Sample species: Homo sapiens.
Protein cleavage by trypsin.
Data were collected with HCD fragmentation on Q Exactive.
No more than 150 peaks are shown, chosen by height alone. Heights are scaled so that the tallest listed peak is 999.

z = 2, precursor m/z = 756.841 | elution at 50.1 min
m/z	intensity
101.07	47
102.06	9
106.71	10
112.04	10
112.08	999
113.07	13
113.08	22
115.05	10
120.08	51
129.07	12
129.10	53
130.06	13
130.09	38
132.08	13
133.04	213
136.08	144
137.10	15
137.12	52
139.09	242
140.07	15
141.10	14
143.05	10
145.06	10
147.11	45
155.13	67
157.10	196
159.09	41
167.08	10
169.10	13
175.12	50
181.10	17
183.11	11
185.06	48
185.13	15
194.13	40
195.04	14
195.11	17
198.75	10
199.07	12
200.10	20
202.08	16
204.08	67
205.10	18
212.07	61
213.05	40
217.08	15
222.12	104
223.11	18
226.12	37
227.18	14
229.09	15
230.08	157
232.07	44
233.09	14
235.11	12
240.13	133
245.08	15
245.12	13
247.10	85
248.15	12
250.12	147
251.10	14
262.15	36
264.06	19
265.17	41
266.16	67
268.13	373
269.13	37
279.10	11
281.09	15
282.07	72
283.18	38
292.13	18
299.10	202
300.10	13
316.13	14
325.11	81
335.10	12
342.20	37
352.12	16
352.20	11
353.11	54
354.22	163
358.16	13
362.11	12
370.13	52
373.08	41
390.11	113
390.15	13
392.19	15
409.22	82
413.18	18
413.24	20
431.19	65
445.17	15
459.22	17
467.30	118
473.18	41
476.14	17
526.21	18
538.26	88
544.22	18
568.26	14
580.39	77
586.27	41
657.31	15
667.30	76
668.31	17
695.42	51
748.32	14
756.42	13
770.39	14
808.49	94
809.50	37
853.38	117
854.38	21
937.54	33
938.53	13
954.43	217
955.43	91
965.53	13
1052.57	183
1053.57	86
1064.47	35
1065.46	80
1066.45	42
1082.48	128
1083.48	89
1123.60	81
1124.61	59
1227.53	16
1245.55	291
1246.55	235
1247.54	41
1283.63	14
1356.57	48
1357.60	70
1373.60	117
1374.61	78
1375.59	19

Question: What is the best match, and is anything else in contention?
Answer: (ac)-PQYQTWEEFSR
Reliability: very strong
Other possibilities: none

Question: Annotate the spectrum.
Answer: 112.08 [a1] | 268.13 [b2] | 1245.55 [y9] | 1246.55 [y9 iso1] | 954.43 [y7] | 250.12 [b2-H2O] | 136.08 [imm Y] | 240.13 [a2] | 1082.48 [y8] | 1373.60 [y10] | 853.38 [y6] | 955.43 [y7 iso1] | 1083.48 [y8 iso1] | 538.26 [y4] | 409.22 [y3] | 1065.46 [y8-NH3] | 1374.61 [y10 iso1] | 667.30 [y5] | 431.19 [b3] | 120.08 [imm F] | 175.12 [y1] | 1356.57 [y10-NH3] | 101.07 [imm Q] | 159.09 [imm W] | 1247.54 [y9 iso2] | 269.13 [b2 iso1] | 262.15 [y2] | 1064.47 [y8-H2O] | 113.08 [a1 iso1] | 854.38 [y6 iso1] | 413.18 [b3-H2O] | 292.13 [int. QY] | 668.31 [y5 iso1] | 1227.53 [y9-H2O] | 392.19 [y3-NH3] | 140.07 [b1] | 445.17 [int. WEE] | 316.13 [int. WE] | 748.32 [precursor-NH3++] | 251.10 [b2-NH3] | 245.12 [y2-NH3] | 235.11 [int. FS] | 102.06 [imm E]

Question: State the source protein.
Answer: Signal recognition particle 9 kDa protein (SRP9, P49458), residues 2 to 12.